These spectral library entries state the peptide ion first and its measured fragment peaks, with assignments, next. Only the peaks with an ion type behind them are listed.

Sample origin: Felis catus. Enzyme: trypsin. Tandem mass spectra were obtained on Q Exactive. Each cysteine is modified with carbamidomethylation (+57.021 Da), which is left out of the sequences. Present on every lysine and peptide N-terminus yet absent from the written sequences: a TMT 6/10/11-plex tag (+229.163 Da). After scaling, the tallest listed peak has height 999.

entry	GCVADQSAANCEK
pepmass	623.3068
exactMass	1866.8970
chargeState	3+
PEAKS
1) mz = 101.071 | height = 105 | ann = Imm-Q
2) mz = 133.044 | height = 112 | ann = Imm-C(cam)
3) mz = 141.066 | height = 72 | ann = int. SA-H2O
4) mz = 159.076 | height = 122 | ann = int. SA
5) mz = 186.087 | height = 58 | ann = int. AN
6) mz = 187.071 | height = 178 | ann = int. AD
7) mz = 230.170 | height = 999 | ann = whole tag
8) mz = 244.093 | height = 180 | ann = int. DQ
9) mz = 287.192 | height = 59 | ann = b1
10) mz = 333.178 | height = 67 | ann = y3 2+
11) mz = 376.276 | height = 777 | ann = y1
12) mz = 419.227 | height = 106 | ann = a2
13) mz = 447.222 | height = 543 | ann = b2
14) mz = 487.308 | height = 135 | ann = y2-H2O
15) mz = 505.318 | height = 533 | ann = y2
16) mz = 518.297 | height = 234 | ann = a3
17) mz = 546.291 | height = 770 | ann = b3
18) mz = 589.334 | height = 78 | ann = a4
19) mz = 617.328 | height = 727 | ann = b4
20) mz = 665.349 | height = 397 | ann = y3
21) mz = 732.355 | height = 829 | ann = b5
22) mz = 762.366 | height = 133 | ann = y4-NH3
23) mz = 779.392 | height = 282 | ann = y4
24) mz = 833.405 | height = 107 | ann = y5-NH3
25) mz = 850.429 | height = 201 | ann = y5
26) mz = 860.415 | height = 213 | ann = b6
27) mz = 921.463 | height = 51 | ann = y6
28) mz = 929.436 | height = 179 | ann = b7-H2O
29) mz = 947.446 | height = 121 | ann = b7
30) mz = 1018.484 | height = 75 | ann = b8
Est. probability: 99%

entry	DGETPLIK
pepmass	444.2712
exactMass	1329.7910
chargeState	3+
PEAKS
1) mz = 230.170 | height = 530 | ann = whole tag
2) mz = 350.253 | height = 25 | ann = y4 2+
3) mz = 376.275 | height = 819 | ann = y1
4) mz = 489.359 | height = 999 | ann = y2
5) mz = 503.270 | height = 26 | ann = a3
6) mz = 531.259 | height = 250 | ann = b3
7) mz = 602.443 | height = 170 | ann = y3
8) mz = 604.312 | height = 282 | ann = a4
9) mz = 614.297 | height = 296 | ann = b4-H2O
10) mz = 632.307 | height = 485 | ann = b4
11) mz = 699.494 | height = 43 | ann = y4
12) mz = 814.451 | height = 36 | ann = a6
13) mz = 842.444 | height = 40 | ann = b6
Est. probability: 95%

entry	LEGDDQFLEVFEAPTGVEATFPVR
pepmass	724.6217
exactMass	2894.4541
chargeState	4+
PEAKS
1) mz = 102.055 | height = 51 | ann = Imm-E
2) mz = 120.081 | height = 999 | ann = Imm-F
3) mz = 169.134 | height = 40 | ann = int. PV-CO
4) mz = 171.113 | height = 55 | ann = int. PT-CO
5) mz = 173.093 | height = 27 | ann = int. AT
6) mz = 175.119 | height = 114 | ann = y1
7) mz = 181.097 | height = 33 | ann = int. PT-H2O
8) mz = 197.128 | height = 30 | ann = int. PV
9) mz = 199.108 | height = 46 | ann = int. PT
10) mz = 201.087 | height = 26 | ann = int. EA
11) mz = 201.124 | height = 54 | ann = int. EV-CO
12) mz = 215.139 | height = 31 | ann = int. LE-CO
13) mz = 219.149 | height = 56 | ann = int. VF-CO
14) mz = 229.118 | height = 42 | ann = int. EV
15) mz = 230.171 | height = 42 | ann = whole tag
16) mz = 238.119 | height = 61 | ann = int. PTG-H2O
17) mz = 243.134 | height = 104 | ann = int. LE
18) mz = 244.093 | height = 25 | ann = int. DQ
19) mz = 247.145 | height = 60 | ann = int. VF
20) mz = 249.124 | height = 74 | ann = int. TF
21) mz = 256.129 | height = 56 | ann = int. PTG
22) mz = 277.118 | height = 134 | ann = int. FE
23) mz = 343.254 | height = 62 | ann = b1
24) mz = 348.155 | height = 57 | ann = int. FEA
25) mz = 354.213 | height = 95 | ann = y3-NH3
26) mz = 371.240 | height = 175 | ann = y3
27) mz = 376.188 | height = 35 | ann = int. EVF
28) mz = 390.202 | height = 29 | ann = int. FLE
29) mz = 472.298 | height = 83 | ann = b2
30) mz = 484.242 | height = 38 | ann = int. PTGVE
31) mz = 555.277 | height = 27 | ann = int. PTGVEA
32) mz = 587.319 | height = 44 | ann = y11 2+
33) mz = 619.357 | height = 133 | ann = y5
34) mz = 644.345 | height = 123 | ann = b4
35) mz = 690.394 | height = 179 | ann = y6
36) mz = 759.373 | height = 200 | ann = b5
37) mz = 801.429 | height = 37 | ann = y7-H2O
38) mz = 819.436 | height = 181 | ann = y7
39) mz = 859.436 | height = 46 | ann = a6
40) mz = 887.432 | height = 489 | ann = b6
41) mz = 918.507 | height = 29 | ann = y8
42) mz = 975.528 | height = 88 | ann = y9
43) mz = 1006.506 | height = 57 | ann = a7
44) mz = 1017.477 | height = 26 | ann = b7-NH3
45) mz = 1034.501 | height = 260 | ann = b7
46) mz = 1076.572 | height = 56 | ann = y10
47) mz = 1147.590 | height = 36 | ann = b8
48) mz = 1155.616 | height = 39 | ann = y11-H2O
49) mz = 1173.627 | height = 146 | ann = y11
50) mz = 1244.668 | height = 38 | ann = y12
51) mz = 1276.629 | height = 76 | ann = b9
Est. probability: 99%

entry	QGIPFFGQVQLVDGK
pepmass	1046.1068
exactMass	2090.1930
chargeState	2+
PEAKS
1) mz = 101.072 | height = 54 | ann = Imm-Q
2) mz = 120.081 | height = 204 | ann = Imm-F
3) mz = 217.134 | height = 64 | ann = int. PF-CO
4) mz = 230.171 | height = 926 | ann = whole tag
5) mz = 245.129 | height = 162 | ann = int. PF
6) mz = 330.235 | height = 122 | ann = a1
7) mz = 333.156 | height = 52 | ann = int. FGQ
8) mz = 358.229 | height = 356 | ann = b1
9) mz = 376.275 | height = 272 | ann = y1
10) mz = 392.197 | height = 55 | ann = int. PFF
11) mz = 415.250 | height = 999 | ann = b2
12) mz = 433.298 | height = 955 | ann = y2
13) mz = 500.340 | height = 655 | ann = a3
14) mz = 528.335 | height = 960 | ann = b3
15) mz = 548.320 | height = 213 | ann = y3
16) mz = 577.276 | height = 135 | ann = int. PFFGQ
17) mz = 647.391 | height = 176 | ann = y4
18) mz = 760.473 | height = 46 | ann = y5
19) mz = 772.448 | height = 65 | ann = b5
20) mz = 888.533 | height = 69 | ann = y6
21) mz = 919.519 | height = 50 | ann = b6
22) mz = 987.594 | height = 58 | ann = y7
23) mz = 1104.585 | height = 63 | ann = b8
24) mz = 1172.672 | height = 58 | ann = y9
25) mz = 1203.672 | height = 59 | ann = b9
26) mz = 1319.735 | height = 59 | ann = y10
27) mz = 1563.894 | height = 329 | ann = y12
Est. probability: 99%